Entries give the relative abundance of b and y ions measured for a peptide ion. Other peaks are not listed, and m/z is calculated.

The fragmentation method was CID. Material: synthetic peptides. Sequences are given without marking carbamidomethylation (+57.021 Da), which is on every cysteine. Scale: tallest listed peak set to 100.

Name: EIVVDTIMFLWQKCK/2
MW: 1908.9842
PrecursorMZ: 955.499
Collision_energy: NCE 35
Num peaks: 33
307.143 14 y2
342.202 10 b3
435.238 14 y3
441.271 5 b4
505.268 3 y7(2+)
556.298 6 b5
563.297 18 y4
627.330 1 y9(2+)
657.345 14 b6
677.854 23 y10(2+)
735.368 23 y11(2+)
749.376 70 y5
770.429 14 b7
784.902 61 y12(2+)
802.431 6 b13(2+)
834.436 66 y13(2+)
862.460 47 y6
882.447 7 b14(2+)
890.978 8 y14(2+)
901.470 15 b8
1009.529 65 y7
1048.538 13 b9
1140.569 100 y8
1161.622 13 b10
1253.653 30 y9
1347.702 8 b11
1354.701 41 y10
1469.728 39 y11
1475.760 3 b12
1568.796 19 y12
1603.855 1 b13
1667.865 5 y13
1763.886 6 b14

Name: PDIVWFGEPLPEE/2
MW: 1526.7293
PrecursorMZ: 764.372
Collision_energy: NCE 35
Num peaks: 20
213.087 1 b2
277.103 1 y2
326.171 9 b3
374.156 80 y3
425.239 16 b4
487.240 1 y4
584.293 100 y5
611.319 76 b5
713.335 15 y6
758.387 1 b6
770.357 3 y7
815.409 12 b7
917.425 99 y8
944.451 90 b8
1041.504 1 b9
1103.504 30 y9
1154.588 90 b10
1202.573 5 y10
1251.641 1 b11
1380.683 5 b12

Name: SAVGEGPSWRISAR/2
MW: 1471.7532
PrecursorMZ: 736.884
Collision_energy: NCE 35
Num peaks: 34
246.156 2 y2
258.145 2 b3
315.166 2 b4
333.188 8 y3
438.246 1 y7(2+)
444.209 2 b5
446.272 15 y4
486.772 4 y8(2+)
501.230 2 b6
514.251 1 b10(2+)
515.283 100 y9(2+)
570.793 2 b11(2+)
579.804 3 y10(2+)
598.283 1 b7
602.373 2 y5
608.315 10 y11(2+)
614.309 1 b12(2+)
649.828 8 b13(2+)
657.849 7 y12(2+)
685.315 2 b8
693.368 5 y13(2+)
788.453 2 y6
871.394 1 b9
875.485 1 y7
972.537 2 y8
1027.496 9 b10
1029.559 5 y9
1140.580 4 b11
1158.601 2 y10
1215.623 2 y11
1227.612 3 b12
1298.649 17 b13
1314.691 1 y12
1385.728 1 y13

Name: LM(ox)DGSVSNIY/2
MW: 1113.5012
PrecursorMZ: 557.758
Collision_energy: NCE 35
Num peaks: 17
182.081 52 y1
261.127 85 b2
295.165 13 y2
376.154 25 b3
409.208 25 y3
433.175 7 b4
496.240 28 y4
520.207 19 b5
595.309 9 y5
619.276 26 b6
682.341 18 y6
706.308 10 b7
739.362 10 y7
820.351 54 b8
854.389 9 y8
933.435 100 b9
1001.424 1 y9

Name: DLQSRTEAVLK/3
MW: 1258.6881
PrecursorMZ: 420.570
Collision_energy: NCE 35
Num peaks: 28
147.113 1 y1
180.136 1 y3(2+)
229.118 10 b2
260.197 1 y2
280.176 1 y5(2+)
300.659 2 b5(2+)
330.700 1 y6(2+)
351.182 1 b6(2+)
357.177 2 b3
359.265 1 y3
408.751 14 y7(2+)
415.704 1 b7(2+)
430.302 4 y4
444.209 1 b4
451.222 1 b8(2+)
452.267 33 y8(2+)
500.757 1 b9(2+)
516.296 100 y9(2+)
559.345 3 y5
572.838 1 y10(2+)
600.310 1 b5
660.393 2 y6
701.358 1 b6
816.494 1 y7
830.400 1 b7
901.437 1 b8
903.526 1 y8
1000.506 1 b9

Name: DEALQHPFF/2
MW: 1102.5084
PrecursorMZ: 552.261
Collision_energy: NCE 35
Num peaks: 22
166.086 17 y1
245.077 65 b2
274.137 1 y4(2+)
313.155 9 y2
316.114 75 b3
338.166 1 y5(2+)
394.708 2 y6(2+)
396.188 2 b7(2+)
410.207 33 y3
429.198 49 b4
430.227 25 y7(2+)
469.722 48 b8(2+)
494.748 11 y8(2+)
547.266 1 y4
557.257 11 b5
675.325 81 y5
694.315 34 b6
788.409 63 y6
791.368 6 b7
859.446 100 y7
938.437 47 b8
988.489 1 y8

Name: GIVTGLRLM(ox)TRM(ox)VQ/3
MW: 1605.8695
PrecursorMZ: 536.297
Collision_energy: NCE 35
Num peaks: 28
171.113 5 b2
246.145 1 y2
270.181 8 b3
275.144 1 y4(2+)
325.668 1 y5(2+)
349.221 1 b7(2+)
371.229 9 b4
393.180 1 y3
399.186 1 y6(2+)
428.250 3 b5
455.728 1 y7(2+)
479.281 2 b9(2+)
541.334 1 b6
549.281 1 y4
590.320 9 y9(2+)
607.856 2 b11(2+)
618.831 28 y10(2+)
650.329 2 y5
669.355 82 y11(2+)
681.373 4 b12(2+)
697.436 2 b7
718.889 100 y12(2+)
730.907 17 b13(2+)
775.431 1 y13(2+)
797.364 1 y6
810.520 1 b8
910.448 1 y7
957.555 1 b9

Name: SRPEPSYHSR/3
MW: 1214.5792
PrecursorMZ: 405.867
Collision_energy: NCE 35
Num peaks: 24
171.100 1 b3(2+)
175.119 3 y1
200.109 15 y3(2+)
235.622 2 b4(2+)
244.140 10 b2
262.151 22 y2
281.640 12 y4(2+)
284.148 8 b5(2+)
325.156 1 y5(2+)
327.664 56 b6(2+)
341.193 2 b3
373.683 100 y6(2+)
399.210 50 y3
470.236 82 b4
477.725 8 b8(2+)
486.730 10 y8(2+)
521.241 11 b9(2+)
562.273 24 y4
564.781 1 y9(2+)
567.289 1 b5
649.305 8 y5
654.321 20 b6
746.358 5 y6
817.384 13 b7